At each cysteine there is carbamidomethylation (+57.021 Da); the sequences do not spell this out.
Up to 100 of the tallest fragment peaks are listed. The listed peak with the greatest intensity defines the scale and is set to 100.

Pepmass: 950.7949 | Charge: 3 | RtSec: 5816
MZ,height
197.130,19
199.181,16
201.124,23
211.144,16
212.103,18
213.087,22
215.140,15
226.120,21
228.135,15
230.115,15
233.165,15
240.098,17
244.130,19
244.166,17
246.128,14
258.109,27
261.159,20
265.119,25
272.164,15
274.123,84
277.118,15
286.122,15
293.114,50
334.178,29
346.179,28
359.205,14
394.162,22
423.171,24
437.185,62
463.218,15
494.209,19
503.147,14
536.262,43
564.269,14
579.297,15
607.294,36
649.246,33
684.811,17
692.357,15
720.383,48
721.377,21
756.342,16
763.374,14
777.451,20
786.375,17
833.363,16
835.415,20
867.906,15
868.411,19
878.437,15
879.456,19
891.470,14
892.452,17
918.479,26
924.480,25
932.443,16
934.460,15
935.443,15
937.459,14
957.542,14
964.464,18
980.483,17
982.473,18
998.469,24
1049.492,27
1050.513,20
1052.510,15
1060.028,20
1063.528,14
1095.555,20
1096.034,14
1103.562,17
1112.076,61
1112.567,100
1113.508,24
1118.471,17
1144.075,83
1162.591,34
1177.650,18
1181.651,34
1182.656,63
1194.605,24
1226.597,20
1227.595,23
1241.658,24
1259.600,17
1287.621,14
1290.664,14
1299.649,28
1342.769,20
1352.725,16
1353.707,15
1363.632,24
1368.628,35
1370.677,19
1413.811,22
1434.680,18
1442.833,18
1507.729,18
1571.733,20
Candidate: GIYETPAGTILYHAHLDIEAFTM(+15.99)DR 0.99
Modified residues: oxidation on M23; Formula: C128H192N32O40S; Precursor error: -2.3 ppm; Matched intensity: 28%; Protein match: Argininosuccinate synthase (ASS1, P00966); Location: 280-304; Organism: Homo sapiens; Precursor neutral mass: 2849.363 Da
Annotated peaks:
334.178: b3
437.185: y3
463.218: b4
564.269: b5
756.342: y6
786.375: y13++
867.906: y14++
868.411: y14++ iso1
998.469: y8
1049.492: y9-CH4SO
1060.028: y18++
1095.555: y19++
1112.076: y20-CH4SO++
1113.508: y9
1144.075: y20++
1162.591: y10-CH4SO
1194.605: y21++
1226.597: y10
1227.595: y10 iso1
1299.649: y11-CH4SO
1363.632: y11
1370.677: y12-CH4SO
1434.680: y12
1571.733: y13

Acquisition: The origin of the sample is Homo sapiens. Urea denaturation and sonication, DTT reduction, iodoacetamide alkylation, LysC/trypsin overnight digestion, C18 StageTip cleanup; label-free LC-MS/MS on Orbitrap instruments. The peptides result from digestion with trypsin. Tandem mass spectra were obtained by HCD.